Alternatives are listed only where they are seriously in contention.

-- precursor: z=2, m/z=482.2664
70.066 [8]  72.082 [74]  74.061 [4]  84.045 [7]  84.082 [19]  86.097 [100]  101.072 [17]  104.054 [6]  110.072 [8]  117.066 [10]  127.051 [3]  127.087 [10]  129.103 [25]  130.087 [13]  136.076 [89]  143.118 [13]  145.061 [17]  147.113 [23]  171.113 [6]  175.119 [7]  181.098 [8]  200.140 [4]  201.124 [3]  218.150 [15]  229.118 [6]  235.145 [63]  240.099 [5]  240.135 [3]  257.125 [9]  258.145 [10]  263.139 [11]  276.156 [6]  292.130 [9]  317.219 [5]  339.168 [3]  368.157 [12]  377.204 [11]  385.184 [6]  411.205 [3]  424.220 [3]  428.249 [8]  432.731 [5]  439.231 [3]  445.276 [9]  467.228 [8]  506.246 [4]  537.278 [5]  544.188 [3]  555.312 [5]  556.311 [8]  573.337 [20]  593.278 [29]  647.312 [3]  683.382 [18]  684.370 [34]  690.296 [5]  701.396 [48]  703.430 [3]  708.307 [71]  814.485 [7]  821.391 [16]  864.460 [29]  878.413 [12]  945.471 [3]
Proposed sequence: VYQQQVAK, secure
Modified residues: none | Elemental formula: C43H70N12O13 | Theoretical neutral mass: 962.5185 Da | Error: -0.3 ppm | Intensity explained: 57% | Bonds covered: 7 of 7 | Precursor neutral mass: 962.518 Da
Explained peaks: 72.08 (imm. V), 84.05 (imm. Q-NH3), 84.08 (imm. K-NH3), 101.07 (imm. Q), 129.10 (y1-H2O), 130.09 (y1-NH3), 136.08 (imm. Y), 143.12 (internal VA-CO), 147.11 (y1), 171.11 (internal VA), 200.14 (y2-H2O), 201.12 (y2-NH3), 218.15 (y2), 235.15 (a2), 257.13 (internal QQ), 263.14 (b2), 292.13 (internal YQ), 317.22 (y3), 385.18 (internal QQQ), 424.22 (y7-NH3(2+)), 428.25 (y4-NH3), 432.73 (y7(2+)), 445.28 (y4), 556.31 (y5-NH3), 573.34 (y5), 647.31 (b5), 684.37 (y6-NH3), 701.40 (y6), 864.46 (y7)

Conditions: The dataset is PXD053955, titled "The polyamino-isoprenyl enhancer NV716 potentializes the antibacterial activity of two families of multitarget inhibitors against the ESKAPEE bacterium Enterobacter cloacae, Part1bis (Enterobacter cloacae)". Material from Enterobacter cloacae was analysed. Sample conditions: strain: ATCC 23355; material: cell lysate; extract: streptavidin enrichment of click-labelled proteins. The peptides come from proteins digested with trypsin. Measurements were performed with Q Exactive Plus as the instrument. Where isotope peaks gave a fragment's charge, it was converted to its singly charged m/z.